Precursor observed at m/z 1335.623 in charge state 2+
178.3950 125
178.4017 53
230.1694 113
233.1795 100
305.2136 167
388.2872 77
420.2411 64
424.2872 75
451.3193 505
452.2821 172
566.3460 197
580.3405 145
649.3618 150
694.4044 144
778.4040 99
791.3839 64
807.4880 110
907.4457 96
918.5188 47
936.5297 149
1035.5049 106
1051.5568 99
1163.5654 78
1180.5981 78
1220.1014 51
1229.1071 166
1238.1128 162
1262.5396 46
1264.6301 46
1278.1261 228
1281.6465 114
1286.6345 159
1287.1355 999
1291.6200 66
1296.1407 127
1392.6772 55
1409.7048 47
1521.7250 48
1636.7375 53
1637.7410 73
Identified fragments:
305.2136: tag ion
424.2872: a1
451.3193: y1
452.2821: b1
566.3460: y2
580.3405: b2
649.3618: b3-H3PO4
694.4044: y3
778.4040: b4-H3PO4
807.4880: y4
907.4457: b5-H3PO4
918.5188: y5-H2O
936.5297: y5
1035.5049: b6-H3PO4
1051.5568: y6
1163.5654: b7-H3PO4
1180.5981: y7
1264.6301: y8-NH3
1281.6465: y8
1286.6345: precursor-H3PO4++
1291.6200: b8-H3PO4
1392.6772: b9-H3PO4
1409.7048: y9
1636.7375: b11-H3PO4
1637.7410: b11-H3PO4 isotope
Best hit: [TMTpro]-FQS[Phospho]EEQQQTEDELQDK[TMTpro] (very high)
PTMs: a TMTpro tag on the N-terminus, phosphorylation on S3 and a TMTpro tag on K16
Calculated monoisotopic mass: 2669.2355 Da
Matched intensity: 56%
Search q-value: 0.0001
From protein: Beta-casein (CSN2, P02666)
Residues: 48-63
Organism: Bos taurus
Measured neutral mass: 2669.231 Da
Order not shown by the fragments: S3-Q7

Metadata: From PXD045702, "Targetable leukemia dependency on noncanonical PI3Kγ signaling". Species: Homo sapiens. Conditions of this sample: extract: phosphopeptide enrichment (Fe-NTA). Digest: trypsin. How were the spectra acquired? On Orbitrap Fusion Lumos, using HCD.